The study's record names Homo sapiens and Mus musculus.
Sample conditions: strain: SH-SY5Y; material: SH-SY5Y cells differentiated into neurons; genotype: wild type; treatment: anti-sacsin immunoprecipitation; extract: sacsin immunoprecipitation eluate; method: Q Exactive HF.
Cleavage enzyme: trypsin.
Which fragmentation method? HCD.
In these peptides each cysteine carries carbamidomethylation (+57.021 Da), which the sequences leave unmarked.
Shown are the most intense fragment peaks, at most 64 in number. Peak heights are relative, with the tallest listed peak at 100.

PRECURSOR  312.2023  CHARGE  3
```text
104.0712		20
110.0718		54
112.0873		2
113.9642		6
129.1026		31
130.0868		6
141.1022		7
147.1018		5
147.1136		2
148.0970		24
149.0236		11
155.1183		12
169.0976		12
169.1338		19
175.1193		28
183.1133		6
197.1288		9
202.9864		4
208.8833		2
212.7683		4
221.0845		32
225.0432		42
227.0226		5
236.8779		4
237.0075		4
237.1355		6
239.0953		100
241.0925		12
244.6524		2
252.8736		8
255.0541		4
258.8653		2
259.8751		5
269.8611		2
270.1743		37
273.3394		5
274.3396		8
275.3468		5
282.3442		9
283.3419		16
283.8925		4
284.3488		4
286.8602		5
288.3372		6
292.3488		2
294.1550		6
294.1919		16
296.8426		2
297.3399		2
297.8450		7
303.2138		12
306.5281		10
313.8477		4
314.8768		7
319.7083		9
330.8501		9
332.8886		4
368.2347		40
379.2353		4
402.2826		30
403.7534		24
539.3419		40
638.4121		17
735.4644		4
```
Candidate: KAPVHVKR
Confidence in the match: 0.99
Formula: C42H75N15O9
Precursor error: -2.3 ppm
Explained intensity: 38%
Backbone bonds with an ion: 7 of 7
From protein: Bifunctional glutamate/proline--tRNA ligase (EPRS1, P07814)
Observed mass: 933.585 Da
Peak identities:
| m/z | ion |
|---|---|
| 110.0718 | Imm-H |
| 112.0873 | Imm-R-NH3 |
| 175.1193 | y1 |
| 183.1133 | b2-NH3 |
| 270.1743 | y4(2+) |
| 303.2138 | y2 |
| 306.5281 | prec-NH3(3+) |
| 319.7083 | y5(2+) |
| 368.2347 | y6(2+) |
| 379.2353 | b4-NH3 |
| 402.2826 | y3 |
| 403.7534 | y7(2+) |
| 539.3419 | y4 |
| 638.4121 | y5 |
| 735.4644 | y6 |